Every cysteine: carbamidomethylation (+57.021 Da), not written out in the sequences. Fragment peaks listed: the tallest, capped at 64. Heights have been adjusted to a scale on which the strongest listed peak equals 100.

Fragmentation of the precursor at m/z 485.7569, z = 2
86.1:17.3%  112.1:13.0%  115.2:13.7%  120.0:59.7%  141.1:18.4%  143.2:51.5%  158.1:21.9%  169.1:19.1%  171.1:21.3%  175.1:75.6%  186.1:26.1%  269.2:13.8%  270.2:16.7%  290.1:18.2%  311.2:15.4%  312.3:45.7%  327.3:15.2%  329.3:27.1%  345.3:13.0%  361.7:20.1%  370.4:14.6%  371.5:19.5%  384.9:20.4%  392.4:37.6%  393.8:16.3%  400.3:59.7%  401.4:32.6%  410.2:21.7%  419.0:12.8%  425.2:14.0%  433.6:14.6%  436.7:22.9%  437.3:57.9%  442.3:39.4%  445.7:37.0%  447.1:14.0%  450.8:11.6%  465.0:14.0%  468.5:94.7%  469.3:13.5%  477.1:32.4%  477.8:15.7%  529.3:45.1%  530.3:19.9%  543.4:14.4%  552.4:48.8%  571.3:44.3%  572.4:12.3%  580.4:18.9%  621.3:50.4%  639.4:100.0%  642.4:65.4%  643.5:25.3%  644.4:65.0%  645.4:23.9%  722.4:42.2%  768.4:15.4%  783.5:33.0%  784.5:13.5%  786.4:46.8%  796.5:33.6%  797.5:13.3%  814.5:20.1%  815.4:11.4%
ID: GLRDEAPGR (secure)
PTMs: none
Chemical formula: C39H67N15O14
Calculated mass: 969.4992 Da
Mass error: +0.1 ppm
Share of listed intensity explained: 39%
Source protein: Transmembrane protein (TGME49_320470, A0A125YZM2)
Location: 216-224
Neutral mass: 969.499 Da
Residues whose order the peaks leave open: G1-L2, P7-G8
What each peak is: [(86.1, "imm L/I"), (143.2, "a2+"), (158.1, "y1-NH3+"), (171.1, "b2+"), (175.1, "y1+"), (311.2, "y3-H2O+"), (327.3, "b3+"), (329.3, "y3+"), (400.3, "y4+"), (442.3, "b4+"), (477.1, "precursor-H2O++"), (529.3, "y5+"), (530.3, "y5+ isotope"), (571.3, "b5+"), (572.4, "b5+ isotope"), (642.4, "b6+"), (643.5, "b6+ isotope"), (644.4, "y6+"), (645.4, "y6+ isotope"), (768.4, "a8+"), (796.5, "b8+"), (797.5, "b8+ isotope")]

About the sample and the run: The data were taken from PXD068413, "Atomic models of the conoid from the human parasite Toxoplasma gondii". Organism(s): Toxoplasma gondii. The protein sample was treated with trypsin for digestion. The mass spectrometer used for acquisition was Orbitrap Eclipse. Expect fragment mass errors of up to 0.5 m/z.